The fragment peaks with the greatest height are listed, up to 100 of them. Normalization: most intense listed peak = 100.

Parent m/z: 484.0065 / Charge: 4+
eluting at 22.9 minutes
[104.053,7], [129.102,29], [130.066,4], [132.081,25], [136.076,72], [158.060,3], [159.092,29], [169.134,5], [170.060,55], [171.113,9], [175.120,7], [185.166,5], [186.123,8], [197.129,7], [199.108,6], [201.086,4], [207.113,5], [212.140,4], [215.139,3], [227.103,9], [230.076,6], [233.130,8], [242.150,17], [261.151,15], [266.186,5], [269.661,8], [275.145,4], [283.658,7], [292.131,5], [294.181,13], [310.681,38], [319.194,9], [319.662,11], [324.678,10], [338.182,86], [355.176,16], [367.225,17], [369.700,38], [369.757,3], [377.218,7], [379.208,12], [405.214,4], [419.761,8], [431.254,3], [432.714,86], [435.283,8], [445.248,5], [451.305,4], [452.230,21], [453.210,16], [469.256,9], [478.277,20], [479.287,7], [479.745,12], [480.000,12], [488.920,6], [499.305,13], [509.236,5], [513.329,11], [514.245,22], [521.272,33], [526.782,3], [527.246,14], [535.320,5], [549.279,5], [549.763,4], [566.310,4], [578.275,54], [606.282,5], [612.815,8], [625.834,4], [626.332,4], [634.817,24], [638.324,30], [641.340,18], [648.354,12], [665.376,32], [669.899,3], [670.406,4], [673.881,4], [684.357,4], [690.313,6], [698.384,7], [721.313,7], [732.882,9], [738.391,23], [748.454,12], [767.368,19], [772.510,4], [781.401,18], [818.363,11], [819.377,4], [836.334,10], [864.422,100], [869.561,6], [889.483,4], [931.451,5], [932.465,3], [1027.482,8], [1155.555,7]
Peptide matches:
- WGKPPVIGAYPEGKDYR: 0.99
Elemental formula: C91H133N23O24
Precursor mass error: +3.9 ppm
Explained intensity: 62%
Bond coverage: 13 of 16
Stretches of unproven order: W1-K3, G13-K14
Peak assignments: immonium Y (136.076) | immonium W (159.092) | internal PV-CO (169.134) | internal IG (171.113) | y1+ (175.120) | internal GK (186.123) | internal PV (197.129) | internal PE-CO (199.108) | internal PE (227.103) | internal IGA (242.150) | b5-NH3++ (275.145) | b5++ (283.658) | internal GAY (292.131) | internal PPV (294.181) | y5++ (319.662) | b6-NH3++ (324.678) | y2+ (338.182) | b3-NH3+ (355.176) | internal IGAY (405.214) | y7++ (432.714) | b9-NH3++ (445.248) | b4-NH3+ (452.230) | y3+ (453.210) | b4+ (469.256) | p-NH3++++ (479.745) | p-NH3++++ iso1 (480.000) | y13+++ (488.920) | y8++ (514.245) | y14+++ (521.272) | b10-NH3++ (526.782) | internal PEGKD (527.246) | internal PPVIGA (535.320) | b5-NH3+ (549.279) | y9++ (549.763) | b5+ (566.310) | y10++ (578.275) | y11++ (634.817) | y5+ (638.324) | b6+ (665.376) | y12++ (684.357) | internal PEGKDY (690.313) | y13++ (732.882) | y6+ (767.368) | y14++ (781.401) | y7+ (864.422) | b9-NH3+ (889.483) | y8+ (1027.482) | y10+ (1155.555)
Further peaks fit a co-eluting peptide: GGDPYVFGR, 2+, precursor 484.24. Ions: b3+ (230.076) | y3+ (379.208) | y4+ (478.277) | y5+ (641.340) | y6+ (738.391)

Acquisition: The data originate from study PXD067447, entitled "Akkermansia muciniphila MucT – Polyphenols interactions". Sample organism: Akkermansia muciniphila ATCC BAA-835. Sample details: strain: MucT (ATCC BAA-835); material: cells; medium: basal medium; treatment: vehicle control; time: 21 h. Protease: trypsin. These are HCD spectra acquired on Orbitrap Exploris 480.